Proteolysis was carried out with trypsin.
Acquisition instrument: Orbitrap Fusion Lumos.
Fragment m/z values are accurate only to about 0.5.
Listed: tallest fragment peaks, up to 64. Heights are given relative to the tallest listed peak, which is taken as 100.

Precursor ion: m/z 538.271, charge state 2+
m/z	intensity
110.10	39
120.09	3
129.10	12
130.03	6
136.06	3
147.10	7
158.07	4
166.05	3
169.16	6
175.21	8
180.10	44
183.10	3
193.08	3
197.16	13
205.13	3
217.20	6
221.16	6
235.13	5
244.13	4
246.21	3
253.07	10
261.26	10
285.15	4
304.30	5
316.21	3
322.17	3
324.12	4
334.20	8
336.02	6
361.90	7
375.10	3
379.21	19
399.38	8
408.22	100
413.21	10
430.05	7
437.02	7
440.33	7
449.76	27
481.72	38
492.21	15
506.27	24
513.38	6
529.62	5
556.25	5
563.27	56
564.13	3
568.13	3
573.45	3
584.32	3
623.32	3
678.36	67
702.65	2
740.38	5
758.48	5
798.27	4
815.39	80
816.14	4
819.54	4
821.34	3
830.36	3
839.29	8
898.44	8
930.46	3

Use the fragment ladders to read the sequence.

Precursor record: m/z 538.271 | charge 2+ | neutral mass 1074.527 Da.

y-ion series, C-terminus onward, starting at 19.018 (water plus a proton):
y1 175.21: +156.19 = R
y2 322.17: +146.96 = F
y3 379.21: +57.04 = G
y4 492.21: +113.00 = L/I
y5 563.27: +71.06 = A
y6 678.36: +115.09 = D
y7 815.39: +137.03 = H
Last y ion to MH+: 260.14 = possibly E + M, or F + L/I, or L/I + M(+15.99), or P + Y

b-ion series, N-terminus onward, starting at 1.007 (a proton):
b2 261.26: +260.25 = possibly E + M, or F + L/I, or L/I + M(+15.99), or P + Y
b4 513.38: +252.12 = possibly D + H
b5 584.32: +70.94 = A

These singly charged ions give only part of the sequence: <gap 260.25>HDALGFR. Mass does not tell L from I, so L stands for either.

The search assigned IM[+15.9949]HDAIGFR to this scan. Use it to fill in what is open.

IM[+15.9949] weighs 260.119, for the gap of 260.25.
Its calculated mass is 1074.528 Da, and the precursor gives 1074.527.

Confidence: 99%
Annotated peaks: 110.10 = Imm-H | 120.09 = Imm-F | 158.07 = y1-17 | 175.21 = y1 | 261.26 = b2 | 322.17 = y2 | 379.21 = y3 | 408.22 = y7^2 | 481.72 = y8^2 | 492.21 = y4 | 513.38 = b4 | 563.27 = y5 | 564.13 = y5+i | 584.32 = b5 | 678.36 = y6 | 815.39 = y7